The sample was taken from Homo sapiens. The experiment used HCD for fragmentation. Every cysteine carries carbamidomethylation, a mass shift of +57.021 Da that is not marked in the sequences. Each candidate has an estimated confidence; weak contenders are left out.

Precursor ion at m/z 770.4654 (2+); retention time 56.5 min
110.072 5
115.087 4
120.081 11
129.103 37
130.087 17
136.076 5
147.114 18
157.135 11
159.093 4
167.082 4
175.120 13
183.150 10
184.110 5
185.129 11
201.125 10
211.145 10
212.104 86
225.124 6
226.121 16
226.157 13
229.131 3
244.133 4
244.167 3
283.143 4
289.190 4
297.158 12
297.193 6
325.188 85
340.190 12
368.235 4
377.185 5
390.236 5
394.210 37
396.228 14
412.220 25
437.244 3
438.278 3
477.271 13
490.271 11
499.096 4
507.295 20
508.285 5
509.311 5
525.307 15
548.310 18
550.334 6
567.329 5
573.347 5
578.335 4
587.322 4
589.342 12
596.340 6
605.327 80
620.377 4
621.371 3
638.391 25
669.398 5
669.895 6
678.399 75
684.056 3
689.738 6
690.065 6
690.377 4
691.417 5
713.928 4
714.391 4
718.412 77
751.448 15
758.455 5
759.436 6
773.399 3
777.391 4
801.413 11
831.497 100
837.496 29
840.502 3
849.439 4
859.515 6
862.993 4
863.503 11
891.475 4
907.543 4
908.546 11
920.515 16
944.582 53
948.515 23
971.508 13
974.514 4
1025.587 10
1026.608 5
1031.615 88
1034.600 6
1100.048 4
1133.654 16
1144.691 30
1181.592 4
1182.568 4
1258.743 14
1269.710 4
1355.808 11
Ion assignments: y1+ 147.114, y3+ 289.190, y4+ 390.236, y5+ 477.271, y6+ 548.310, y7+ 605.327, y8+ 718.412, y9+ 831.497, y10+ 944.582, y11+ 1031.615, y12+ 1144.691, y13+ 1258.743, y14+ 1355.808, y14++ 678.399, y15++ 713.928, b2+ 185.129, b4+ 396.228, b5+ 509.311, b6+ 596.340, y1-H2O+ 129.103, y1-NH3+ 130.087, y2-NH3+ 201.125, y7-H2O+ 587.322, y13-NH3++ 621.371, y14-H2O++ 669.398, y14-NH3++ 669.895, b6-H2O+ 578.335, b7-H2O+ 691.417, b12-NH3+ 1133.654, a2+ 157.135, int PN-CO 184.110, int PN 212.104, int APN 283.143, int PNL 325.188, int PNLS 412.220, int PNLSI 525.307, int PNLSII 638.391
Likeliest peptide: IAPNLSIIIGASTAAK, probability 99%
PTMs: none
Chemical formula: C69H122N18O21
Error: +8.5 ppm
Cleavages seen: 14 of 15
Source protein: U4/U6 small nuclear ribonucleoprotein Prp31 (PRPF31, Q8WWY3)
Protein positions: 215-230
Species: Homo sapiens
Neutral mass: 1538.916 Da
Order not shown by the fragments: none